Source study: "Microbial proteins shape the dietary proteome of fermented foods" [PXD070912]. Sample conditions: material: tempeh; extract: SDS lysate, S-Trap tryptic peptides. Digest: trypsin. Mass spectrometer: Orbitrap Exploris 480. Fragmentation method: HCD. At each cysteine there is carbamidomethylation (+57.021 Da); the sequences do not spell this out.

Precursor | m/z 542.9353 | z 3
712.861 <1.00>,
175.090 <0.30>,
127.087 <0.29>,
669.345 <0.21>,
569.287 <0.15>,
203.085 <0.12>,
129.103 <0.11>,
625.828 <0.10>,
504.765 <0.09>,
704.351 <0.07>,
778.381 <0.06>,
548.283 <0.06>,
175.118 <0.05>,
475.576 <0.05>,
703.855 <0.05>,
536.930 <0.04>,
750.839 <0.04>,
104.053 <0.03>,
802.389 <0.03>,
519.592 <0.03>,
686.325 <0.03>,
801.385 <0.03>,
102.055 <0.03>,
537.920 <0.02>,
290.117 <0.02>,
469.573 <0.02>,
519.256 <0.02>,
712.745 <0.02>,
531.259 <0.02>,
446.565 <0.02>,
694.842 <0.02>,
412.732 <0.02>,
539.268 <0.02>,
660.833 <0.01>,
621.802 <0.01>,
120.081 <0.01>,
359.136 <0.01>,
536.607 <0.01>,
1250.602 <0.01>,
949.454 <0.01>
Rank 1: AMSSIEGAKERYER
Confidence: 99%
Not ruled out: none in contention
Modifications: none | Formula: C67H111N21O24S | Theoretical neutral mass: 1625.7832 Da | Precursor mass error: +0.6 ppm | Intensity explained: 76% | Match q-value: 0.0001 | Observed mass: 1625.784 Da
Assignments: 102.055 is imm(E), 104.053 is imm(M), 175.090 is a2, 175.118 is y1, 203.085 is b2, 290.117 is b3, 359.136 is b4-H2O, 446.565 is y11(3+), 475.576 is y12(3+), 504.765 is y8(2+), 519.256 is y13(3+), 519.592 is y13(3+) iso1, 536.930 is prec-H2O(3+), 569.287 is y9(2+), 625.828 is y10(2+), 660.833 is y11-NH3(2+), 669.345 is y11(2+), 703.855 is y12-H2O(2+), 704.351 is y12-NH3(2+), 712.861 is y12(2+), 778.381 is y13(2+)